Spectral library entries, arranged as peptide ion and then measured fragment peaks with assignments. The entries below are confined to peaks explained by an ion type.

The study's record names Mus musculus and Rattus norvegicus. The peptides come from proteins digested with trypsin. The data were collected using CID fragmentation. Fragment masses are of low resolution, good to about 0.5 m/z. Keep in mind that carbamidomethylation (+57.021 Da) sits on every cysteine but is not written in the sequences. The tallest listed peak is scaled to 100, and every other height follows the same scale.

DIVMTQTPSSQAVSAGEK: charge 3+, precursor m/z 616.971
BEGIN PEAKS
- [1060.7, 9%] = y11 or b10
- [811.1, 58%] = y16^2
- [789.4, 18%] = y8 or b7
- [771.5, 12%] = y8-H2O or b7-H2O
- [761.6, 46%] = y15^2
- [695.8, 32%] = y14^2
- [688.4, 17%] = b6
- [661.4, 32%] = y7
- [636.4, 7%] = y13-H2O^2
- [630.5, 8%] = b12^2
- [591.4, 12%] = y6+i
- [590.4, 57%] = y6
- [581.5, 100%] = y12^2
- [574.4, 6%] = y6-NH3+i
- [573.4, 22%] = y6-NH3
- [572.4, 11%] = y6-H2O or y12-H2O^2
- [530.9, 77%] = b10^2 or y11^2
- [491.3, 29%] = y5
- [459.3, 8%] = b4
- [328.2, 15%] = b3
- [229.2, 14%] = b2
- [201.1, 11%] = a2
END PEAKS
Confidence in the match: almost certain